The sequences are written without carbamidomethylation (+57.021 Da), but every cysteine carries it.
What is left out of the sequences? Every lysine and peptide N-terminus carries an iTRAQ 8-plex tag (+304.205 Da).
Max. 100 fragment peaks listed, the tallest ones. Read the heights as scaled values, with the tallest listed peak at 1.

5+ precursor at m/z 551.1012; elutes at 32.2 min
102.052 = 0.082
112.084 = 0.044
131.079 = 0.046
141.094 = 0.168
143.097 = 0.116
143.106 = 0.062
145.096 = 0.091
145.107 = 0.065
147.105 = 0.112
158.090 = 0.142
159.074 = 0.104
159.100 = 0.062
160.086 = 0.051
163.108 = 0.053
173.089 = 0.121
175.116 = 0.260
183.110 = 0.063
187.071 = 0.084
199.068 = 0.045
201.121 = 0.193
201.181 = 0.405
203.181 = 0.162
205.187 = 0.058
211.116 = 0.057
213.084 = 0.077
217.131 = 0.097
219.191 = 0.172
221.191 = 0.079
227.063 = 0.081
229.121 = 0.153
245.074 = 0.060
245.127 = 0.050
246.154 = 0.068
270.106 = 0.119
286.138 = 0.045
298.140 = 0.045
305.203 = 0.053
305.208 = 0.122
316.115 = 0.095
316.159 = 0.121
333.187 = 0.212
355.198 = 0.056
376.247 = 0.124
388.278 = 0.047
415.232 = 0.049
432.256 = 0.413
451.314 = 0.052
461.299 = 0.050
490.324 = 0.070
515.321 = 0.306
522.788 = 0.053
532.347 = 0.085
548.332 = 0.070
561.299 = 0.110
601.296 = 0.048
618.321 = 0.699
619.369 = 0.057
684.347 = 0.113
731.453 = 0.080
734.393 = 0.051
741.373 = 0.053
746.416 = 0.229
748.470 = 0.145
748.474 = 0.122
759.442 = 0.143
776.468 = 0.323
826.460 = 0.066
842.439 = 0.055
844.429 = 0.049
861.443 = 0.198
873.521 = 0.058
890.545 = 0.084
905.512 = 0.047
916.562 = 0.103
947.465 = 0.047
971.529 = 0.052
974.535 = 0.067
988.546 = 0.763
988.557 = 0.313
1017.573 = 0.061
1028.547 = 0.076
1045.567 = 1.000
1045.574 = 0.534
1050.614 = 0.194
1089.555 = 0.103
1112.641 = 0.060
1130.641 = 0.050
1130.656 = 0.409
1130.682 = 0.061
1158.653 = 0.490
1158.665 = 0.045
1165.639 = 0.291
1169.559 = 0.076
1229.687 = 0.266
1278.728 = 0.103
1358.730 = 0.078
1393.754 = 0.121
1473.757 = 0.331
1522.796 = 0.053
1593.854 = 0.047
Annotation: 175.116 is y1, 246.154 is y2, 333.187 is y3, 432.256 is y4, 561.299 is y5, 618.321 is y6, 1050.614 is y7, 1165.639 is y8, 1278.728 is y9, 1393.754 is y10, 1522.796 is y11, 1593.854 is y12, 376.247 is b1, 532.347 is b2, 776.468 is b4, 873.521 is b5, 988.557 is b6, 1045.574 is b7, 1158.653 is b8, 1229.687 is b9, 1358.730 is b10, 1473.757 is b11, 158.090 is y1-NH3, 316.159 is y3-NH3, 415.232 is y4-NH3, 601.296 is y6-NH3, 515.321 is b2-NH3, 759.442 is b4-NH3, 971.529 is b6-NH3, 1028.547 is b7-NH3, 842.439 is b13-H2O 2+, 748.474 is a4, 1017.573 is a7, 1130.656 is a8, 187.071 is internal-GE, 213.084 is internal-PD, 217.131 is internal-PF-CO, 227.063 is internal-ED-H2O, 245.074 is internal-ED, 245.127 is internal-PF, 270.106 is internal-PDG, 286.138 is internal-DGL, 316.115 is internal-AED, 490.324 is internal-KG, 548.332 is internal-DK, 619.369 is internal-KGE, 734.393 is internal-DKGE
Sequences that fit: {"ARPFPDGLAEDIDKGEVSAR": "high, 99%"}
Modified residues: only the fixed ones
Molecular formula: C106[13C]14H195N33[15N]2O38
Calculated mass: 2750.4813 Da
Intensity explained: 54%
Cleavages seen: 18 of 19
Precursor neutral mass: 2750.470 Da
Order taken from the database: P3-F4

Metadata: The sample comes from Mus musculus. Digestion enzyme: trypsin. Instrument used: TripleTOF 5600.